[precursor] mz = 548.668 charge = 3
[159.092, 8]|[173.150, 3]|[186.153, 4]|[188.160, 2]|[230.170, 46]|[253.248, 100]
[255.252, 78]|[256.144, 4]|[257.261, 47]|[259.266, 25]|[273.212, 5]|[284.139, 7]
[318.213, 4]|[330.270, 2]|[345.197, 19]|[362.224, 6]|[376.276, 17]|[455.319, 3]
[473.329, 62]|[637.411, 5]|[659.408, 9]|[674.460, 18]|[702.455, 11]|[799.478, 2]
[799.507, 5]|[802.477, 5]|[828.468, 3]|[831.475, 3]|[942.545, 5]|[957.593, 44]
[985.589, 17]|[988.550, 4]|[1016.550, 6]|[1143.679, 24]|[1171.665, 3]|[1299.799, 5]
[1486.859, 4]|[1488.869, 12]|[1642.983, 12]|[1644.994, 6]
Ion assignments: y2+ at 473.329 | cleaved tag at 230.170 | a4+ at 957.593 | a5+ at 1143.679 | b1+ at 345.197 | a2+ at 674.460 | y1+ at 376.276 | b4+ at 985.589 | b2+ at 702.455 | y3+ at 659.408 | imm. W at 159.092 | y5+ at 942.545 | y6+ at 1299.799 | b3+ at 799.507 | b5+ at 1171.665 | y4-NH3+ at 828.468 | y2-H2O+ at 455.319
Potential peptides:
1. (tmt)-DK(tmt)PWWPK(tmt) - confident, 99%
Modifications: a TMT 6/10/11-plex tag on the N-terminus, a TMT 6/10/11-plex tag on K2 and a TMT 6/10/11-plex tag on K7; Molecular formula: C72[13C]12H125N14[15N]3O16; Calculated mass: 1642.9804 Da; Matched intensity: 46%; Bond coverage: 6 of 6; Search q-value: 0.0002; Neutral mass: 1642.982 Da

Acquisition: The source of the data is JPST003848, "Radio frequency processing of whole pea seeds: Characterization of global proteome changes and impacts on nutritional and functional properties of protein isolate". Species of origin: Lathyrus oleraceus subsp. oleraceus. Protein isolate from pea seeds, TMT labelling, fractionation into 8 fractions per plex, LC-MS/MS on Q Exactive. The sample: material: seed protein isolate. Digestion protease: trypsin. Note that the instrument was Q Exactive.